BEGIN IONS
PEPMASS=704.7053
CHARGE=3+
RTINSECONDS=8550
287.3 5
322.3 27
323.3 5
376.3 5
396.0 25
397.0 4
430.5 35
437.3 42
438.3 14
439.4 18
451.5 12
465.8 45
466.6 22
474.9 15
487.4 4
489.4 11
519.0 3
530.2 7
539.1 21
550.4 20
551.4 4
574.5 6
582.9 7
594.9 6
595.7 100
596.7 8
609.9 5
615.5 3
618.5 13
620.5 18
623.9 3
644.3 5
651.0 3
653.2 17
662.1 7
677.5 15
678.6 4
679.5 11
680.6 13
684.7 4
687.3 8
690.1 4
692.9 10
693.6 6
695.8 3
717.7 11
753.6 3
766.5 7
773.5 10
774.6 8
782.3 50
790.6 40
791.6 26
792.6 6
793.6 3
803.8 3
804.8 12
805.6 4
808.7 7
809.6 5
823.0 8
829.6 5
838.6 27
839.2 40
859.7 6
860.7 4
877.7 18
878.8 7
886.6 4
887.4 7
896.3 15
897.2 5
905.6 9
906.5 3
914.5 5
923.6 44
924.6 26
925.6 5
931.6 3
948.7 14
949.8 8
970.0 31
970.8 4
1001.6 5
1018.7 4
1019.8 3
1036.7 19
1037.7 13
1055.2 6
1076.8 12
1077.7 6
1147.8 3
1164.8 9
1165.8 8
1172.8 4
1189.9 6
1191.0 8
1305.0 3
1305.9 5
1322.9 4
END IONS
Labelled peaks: 322.3 [y2], 437.3 [y3], 550.4 [y4], 679.5 [y5], 923.6 [y7], 1036.7 [y8], 519.0 [y8^2+], 582.9 [y9^2+], 618.5 [y10^2+], 662.1 [y11^2+], 489.4 [b2], 620.5 [b3], 677.5 [b4], 790.6 [b5], 877.7 [b6], 439.4 [b6^2+], 948.7 [b7], 474.9 [b7^2+], 1076.8 [b8], 539.1 [b8^2+], 1189.9 [b9], 595.7 [b9^2+], 717.7 [b11^2+], 782.3 [b12^2+], 838.6 [b13^2+], 896.3 [b14^2+], 970.0 [b15^2+], 905.6 [y7-H2O], 1172.8 [b9-NH3], 396.0 [b5^2+ or y6-H2O^2+], 438.3 [y3 iso1], 551.4 [y4 iso1], 678.6 [b4 iso1], 791.6 [b5 iso1], 878.8 [b6 iso1], 924.6 [y7 iso1], 949.8 [b7 iso1], 1037.7 [y8 iso1], 1077.7 [b8 iso1]
Sequence: [TMTpro]-ALMGLSAQLDEELDFR
P(correct): 0.99
Molecular formula: C86[13C]7H151N21[15N]2O30S
Matched intensity: 62%
Bond coverage: 13 of 15
Source protein: Dynamin-binding protein (DNMBP, Q6XZF7)
Measured neutral mass: 2111.094 Da
Order not shown by the fragments: A1-L2, D10-E11

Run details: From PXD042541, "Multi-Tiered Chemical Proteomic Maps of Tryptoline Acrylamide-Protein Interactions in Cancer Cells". Derived from Homo sapiens. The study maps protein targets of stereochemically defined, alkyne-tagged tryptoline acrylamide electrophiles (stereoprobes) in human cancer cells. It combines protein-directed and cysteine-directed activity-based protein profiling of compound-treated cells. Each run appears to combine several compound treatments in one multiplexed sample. Conditions of this sample: strain: Ramos; material: cells. Enzyme used for proteolysis: trypsin. Fragmentation used: CID. Fragments were measured at unit resolution, so match them within 0.5 m/z.